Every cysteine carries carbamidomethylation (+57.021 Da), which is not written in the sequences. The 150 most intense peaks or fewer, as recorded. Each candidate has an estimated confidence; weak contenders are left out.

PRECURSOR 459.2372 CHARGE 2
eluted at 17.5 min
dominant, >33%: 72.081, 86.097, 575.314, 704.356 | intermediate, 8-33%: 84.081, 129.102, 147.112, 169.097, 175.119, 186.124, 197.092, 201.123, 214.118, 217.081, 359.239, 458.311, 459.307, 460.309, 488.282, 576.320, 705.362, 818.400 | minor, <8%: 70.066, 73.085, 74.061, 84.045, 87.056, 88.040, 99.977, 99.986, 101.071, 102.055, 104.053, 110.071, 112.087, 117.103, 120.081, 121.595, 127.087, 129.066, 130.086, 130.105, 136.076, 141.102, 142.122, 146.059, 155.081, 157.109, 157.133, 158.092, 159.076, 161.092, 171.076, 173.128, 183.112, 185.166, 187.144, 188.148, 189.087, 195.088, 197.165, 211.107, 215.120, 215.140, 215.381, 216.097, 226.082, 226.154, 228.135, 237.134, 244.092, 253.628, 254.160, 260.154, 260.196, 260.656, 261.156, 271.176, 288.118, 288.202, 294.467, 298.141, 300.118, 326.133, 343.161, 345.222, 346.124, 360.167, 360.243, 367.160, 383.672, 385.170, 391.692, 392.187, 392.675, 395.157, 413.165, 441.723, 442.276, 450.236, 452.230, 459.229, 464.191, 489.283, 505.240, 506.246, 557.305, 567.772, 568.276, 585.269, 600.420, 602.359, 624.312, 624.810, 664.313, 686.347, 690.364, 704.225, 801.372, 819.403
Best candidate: VNESEAIR - 99%
Modifications: none
Molecular formula: C37H64N12O15
Theoretical neutral mass: 916.4614 Da
Mass error: -1.7 ppm
Share of listed intensity explained: 60%
From protein: UBC core domain-containing protein (100115951, A0A7M7TBU3)
Residues whose order the peaks leave open: none
Peak identities: 72.081 = imm. V, 73.085 = imm. V iso1, 84.045 = imm. E-H2O, 86.097 = imm. L/I, 87.056 = imm. N, 102.055 = imm. E, 112.087 = imm. R-NH3, 157.109 = y(1)-H2O, 158.092 = y(1)-NH3, 175.119 = y(1), 186.124 = a(2), 189.087 = internal-ES-CO, 197.092 = b(2)-NH3, 214.118 = b(2), 215.120 = b(2) iso1, 216.097 = internal-NE-CO, 217.081 = internal-ES, 226.082 = internal-NE-H2O, 244.092 = internal-NE, 271.176 = y(2)-NH3, 288.118 = internal-SEA, 288.202 = y(2), 326.133 = b(3)-NH3, 343.161 = b(3), 346.124 = internal-ESE, 359.239 = y(3), 360.243 = y(3) iso1, 413.165 = b(4)-NH3, 450.236 = parent-H2O(2+), 488.282 = y(4), 489.283 = y(4) iso1, 557.305 = y(5)-H2O, 575.314 = y(5), 576.320 = y(5) iso1, 686.347 = y(6)-H2O, 704.356 = y(6), 705.362 = y(6) iso1, 801.372 = y(7)-NH3, 818.400 = y(7), 819.403 = y(7) iso1

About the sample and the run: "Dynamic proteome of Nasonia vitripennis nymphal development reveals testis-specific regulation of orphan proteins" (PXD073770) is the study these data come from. The specimen is from Nasonia vitripennis. Enzymatic digestion was performed using trypsin. Run on Q Exactive HF.